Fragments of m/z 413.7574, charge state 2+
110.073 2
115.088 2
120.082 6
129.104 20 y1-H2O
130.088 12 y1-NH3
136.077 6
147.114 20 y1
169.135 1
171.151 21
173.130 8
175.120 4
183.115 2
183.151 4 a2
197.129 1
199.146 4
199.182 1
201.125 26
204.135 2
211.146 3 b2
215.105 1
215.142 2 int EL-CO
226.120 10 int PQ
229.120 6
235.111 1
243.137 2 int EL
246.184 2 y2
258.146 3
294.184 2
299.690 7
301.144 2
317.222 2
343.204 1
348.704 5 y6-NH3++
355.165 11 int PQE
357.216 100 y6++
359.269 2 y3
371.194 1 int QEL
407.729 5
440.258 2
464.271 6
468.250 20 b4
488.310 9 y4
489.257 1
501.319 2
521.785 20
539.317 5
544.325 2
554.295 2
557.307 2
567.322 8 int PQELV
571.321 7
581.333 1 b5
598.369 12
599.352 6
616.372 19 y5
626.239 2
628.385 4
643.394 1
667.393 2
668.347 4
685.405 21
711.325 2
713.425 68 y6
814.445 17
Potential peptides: {"IPQELVK": "likely, 80%", "IPQEIVK": "long shot, 15%"}
I/L variants: identical fragment masses.
Precursor neutral mass: 825.500 Da

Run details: The specimen is from Homo sapiens. For digestion, trypsin was used. MS/MS fragmentation: HCD.